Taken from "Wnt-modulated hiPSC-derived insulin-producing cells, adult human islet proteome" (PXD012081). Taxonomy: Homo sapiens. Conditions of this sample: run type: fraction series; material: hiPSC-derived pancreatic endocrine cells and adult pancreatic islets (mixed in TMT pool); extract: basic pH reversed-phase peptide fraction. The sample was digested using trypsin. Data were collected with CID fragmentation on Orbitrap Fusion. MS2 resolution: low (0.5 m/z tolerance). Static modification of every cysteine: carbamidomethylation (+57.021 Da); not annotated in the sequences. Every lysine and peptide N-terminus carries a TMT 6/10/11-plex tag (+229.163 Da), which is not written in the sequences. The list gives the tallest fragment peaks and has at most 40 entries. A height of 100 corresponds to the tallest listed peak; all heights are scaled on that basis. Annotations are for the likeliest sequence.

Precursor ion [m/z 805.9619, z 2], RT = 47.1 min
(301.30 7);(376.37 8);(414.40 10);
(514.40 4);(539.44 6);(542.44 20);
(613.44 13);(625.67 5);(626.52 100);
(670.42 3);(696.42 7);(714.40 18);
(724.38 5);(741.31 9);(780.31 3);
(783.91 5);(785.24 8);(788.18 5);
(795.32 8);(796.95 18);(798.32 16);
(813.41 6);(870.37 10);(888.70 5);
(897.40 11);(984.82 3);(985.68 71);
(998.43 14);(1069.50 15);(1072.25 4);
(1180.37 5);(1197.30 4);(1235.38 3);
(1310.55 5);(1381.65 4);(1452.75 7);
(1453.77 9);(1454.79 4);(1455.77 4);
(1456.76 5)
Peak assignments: b2 (514.40); y4 (539.44); b3 (613.44); y5 (670.42); b4-NH3 (724.38); b4 (741.31); prec-H2O++ (796.95); y7 (870.37); y8 (998.43)
Putative peptide: RQVQSLMVHQR
Confidence: 0.98
Mods: only the fixed ones
Formula: C65[13C]4H120N23[15N]O18S
Calculated mass: 1609.9038 Da
Cleavages seen: 5 of 10
Protein's organism: Homo sapiens
Order taken from the database: R1-Q2, S5-L6, V8-R11